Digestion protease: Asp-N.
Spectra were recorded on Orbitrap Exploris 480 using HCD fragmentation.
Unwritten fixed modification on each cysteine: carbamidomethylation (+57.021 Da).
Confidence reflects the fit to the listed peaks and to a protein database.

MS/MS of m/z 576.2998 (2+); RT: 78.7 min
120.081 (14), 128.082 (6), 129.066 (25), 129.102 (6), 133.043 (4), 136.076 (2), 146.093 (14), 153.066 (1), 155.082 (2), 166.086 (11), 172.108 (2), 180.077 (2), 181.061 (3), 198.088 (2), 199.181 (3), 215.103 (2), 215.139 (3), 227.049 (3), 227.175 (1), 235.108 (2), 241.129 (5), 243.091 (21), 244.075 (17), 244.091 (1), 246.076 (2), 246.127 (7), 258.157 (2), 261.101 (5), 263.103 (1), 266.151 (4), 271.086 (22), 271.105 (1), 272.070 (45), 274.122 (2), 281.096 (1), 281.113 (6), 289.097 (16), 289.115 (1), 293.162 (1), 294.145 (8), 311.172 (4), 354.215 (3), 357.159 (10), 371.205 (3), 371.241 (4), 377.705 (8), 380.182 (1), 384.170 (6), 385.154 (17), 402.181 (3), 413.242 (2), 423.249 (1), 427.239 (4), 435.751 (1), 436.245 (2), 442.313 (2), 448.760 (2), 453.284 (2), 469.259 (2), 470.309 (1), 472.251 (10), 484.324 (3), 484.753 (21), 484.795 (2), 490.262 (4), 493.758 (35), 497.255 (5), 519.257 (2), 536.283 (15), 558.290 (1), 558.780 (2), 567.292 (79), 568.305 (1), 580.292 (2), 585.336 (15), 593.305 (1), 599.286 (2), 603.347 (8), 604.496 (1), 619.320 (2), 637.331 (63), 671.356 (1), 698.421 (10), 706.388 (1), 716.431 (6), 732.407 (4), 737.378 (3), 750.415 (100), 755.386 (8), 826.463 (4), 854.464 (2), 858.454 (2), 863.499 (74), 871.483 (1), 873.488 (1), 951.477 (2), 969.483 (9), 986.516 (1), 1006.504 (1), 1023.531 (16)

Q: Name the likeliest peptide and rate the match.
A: QCILTRVDF
Confidence: 99%

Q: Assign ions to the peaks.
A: {"y6": 750.415, "p-H2O++": 567.292, "y7": 863.499, "y5": 637.331, "b2-NH3": 272.070, "b8++": 493.758, "b2-H2O": 271.086, "b8-H2O++": 484.753, "b3-NH3": 385.154, "y8": 1023.531, "b2": 289.097, "y4": 536.283, "immonium F": 120.081, "y1": 166.086, "internal TRVD": 472.251, "b8-NH3": 969.483, "b6-NH3": 755.386, "b6-H2O++": 377.705, "internal CI-CO": 246.127, "y2": 281.113, "b3-H2O": 384.170, "a2": 261.101, "b4-H2O": 497.255, "y6-H2O": 732.407, "immonium C(cam)": 133.043, "internal LTR": 371.241, "b7-H2O++": 427.239, "b3": 402.181, "internal ILTR": 484.324, "internal RVD": 371.205, "internal LT": 215.139, "internal IL-CO": 199.181, "internal CI": 274.122, "internal VD": 215.103, "y4-NH3": 519.257, "internal TR": 258.157, "b7++": 436.245, "b7-NH3": 854.464, "y5-H2O": 619.320, "b5-NH3": 599.286, "b7": 871.483, "y3": 380.182, "y2-H2O": 263.103, "internal LTRV": 470.309, "internal IL": 227.175, "b8": 986.516, "y7-H2O++": 423.249, "y8-NH3": 1006.504}

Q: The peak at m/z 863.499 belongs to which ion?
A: The ion y7 accounts for m/z 863.499: the last 7 residues (ILTRVDF), charge 1+.

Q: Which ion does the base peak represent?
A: m/z: 750.415 | Ion: y6 | Description: the last 6 residues (LTRVDF), charge 1+

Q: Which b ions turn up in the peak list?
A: b2, b3, b7 and b8.